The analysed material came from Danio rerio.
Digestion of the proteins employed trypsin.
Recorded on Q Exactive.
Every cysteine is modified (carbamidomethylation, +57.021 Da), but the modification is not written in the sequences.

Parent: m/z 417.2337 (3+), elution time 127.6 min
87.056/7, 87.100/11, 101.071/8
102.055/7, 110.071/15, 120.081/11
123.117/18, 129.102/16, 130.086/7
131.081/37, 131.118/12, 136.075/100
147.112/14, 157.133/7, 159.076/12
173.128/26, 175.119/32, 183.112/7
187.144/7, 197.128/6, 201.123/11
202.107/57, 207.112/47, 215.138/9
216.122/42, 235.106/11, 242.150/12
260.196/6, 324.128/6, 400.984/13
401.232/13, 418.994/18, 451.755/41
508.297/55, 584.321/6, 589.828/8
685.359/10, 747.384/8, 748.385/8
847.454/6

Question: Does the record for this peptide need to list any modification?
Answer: No, none to report.

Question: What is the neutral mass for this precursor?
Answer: From (m/z − 1.00728) × 3 we get 1248.679 Da.

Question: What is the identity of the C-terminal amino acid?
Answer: R (arginine).

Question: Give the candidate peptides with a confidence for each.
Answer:
  AYITVEELRR (very strong)

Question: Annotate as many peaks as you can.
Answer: imm. E (102.055); imm. Y (136.075); int. TV-28 (173.128); y1 (175.119); int. TV-18 (183.112); int. IT-28 (187.144); int. IT-18 (197.128); int. TV (201.123); a2 (207.112); int. IT (215.138); b2 (235.106); y6^2 (401.232); y7^2 (451.755); y8^2 (508.297); y9^2 (589.828); y5-17 (685.359)

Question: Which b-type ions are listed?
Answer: b2.

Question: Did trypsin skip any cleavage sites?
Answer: Yes, 1; the enzyme did not cut after R9.